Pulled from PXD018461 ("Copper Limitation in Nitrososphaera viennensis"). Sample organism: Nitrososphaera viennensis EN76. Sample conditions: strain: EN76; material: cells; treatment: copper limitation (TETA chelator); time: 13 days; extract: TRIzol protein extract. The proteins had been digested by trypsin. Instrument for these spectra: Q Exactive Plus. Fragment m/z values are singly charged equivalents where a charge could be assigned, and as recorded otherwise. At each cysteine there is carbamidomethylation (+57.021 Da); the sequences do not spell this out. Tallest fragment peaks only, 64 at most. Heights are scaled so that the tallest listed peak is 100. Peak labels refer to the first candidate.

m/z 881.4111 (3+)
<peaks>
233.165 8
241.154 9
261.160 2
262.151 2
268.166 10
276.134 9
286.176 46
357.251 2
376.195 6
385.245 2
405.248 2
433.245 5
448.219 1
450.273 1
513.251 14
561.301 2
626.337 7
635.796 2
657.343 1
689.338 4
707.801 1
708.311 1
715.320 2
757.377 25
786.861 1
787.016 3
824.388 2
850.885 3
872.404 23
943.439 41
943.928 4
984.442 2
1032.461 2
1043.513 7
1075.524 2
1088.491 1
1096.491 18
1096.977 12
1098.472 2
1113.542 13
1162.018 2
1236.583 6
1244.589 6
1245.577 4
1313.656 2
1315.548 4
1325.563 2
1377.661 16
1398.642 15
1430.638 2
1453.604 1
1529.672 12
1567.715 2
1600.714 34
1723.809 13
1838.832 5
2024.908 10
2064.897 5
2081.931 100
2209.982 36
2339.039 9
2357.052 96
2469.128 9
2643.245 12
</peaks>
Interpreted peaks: y2 (262.151) | y3 (376.195) | y4 (513.251) | y5 (626.337) | y6 (757.377) | y7 (872.404) | y8 (943.439) | y10 (1113.542) | y11 (1244.589) | y13 (1430.638) | y14 (1567.715) | y15 (1723.809) | y16 (1838.832) | y17^2 (984.442) | y18 (2024.908) | y19 (2081.931) | y20 (2209.982) | y21 (2357.052) | b3 (286.176) | b4 (433.245) | b5 (561.301) | b10 (1075.524) | b13 (1398.642) | b14 (1529.672) | b15 (1600.714) | y19-17 (2064.897) | y19-18^2 (1032.461) | y20-18^2 (1096.491) | y20-17^2 (1096.977) | y21-18 (2339.039) | b3-18 (268.166) | b7-18 (657.343) | a4 (405.248) | internal-IF-28 (233.165) | internal-IF (261.160) | internal-FQ (276.134)
Candidate sequences:
#1 TAIFQGGEDRHGEMAVADMIHNSR (secure, 99%)
Modifications: none; Monoisotopic mass: 2641.2126 Da; Precursor error: -0.4 ppm; Intensity explained: 85%; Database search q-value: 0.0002; Precursor neutral mass: 2641.211 Da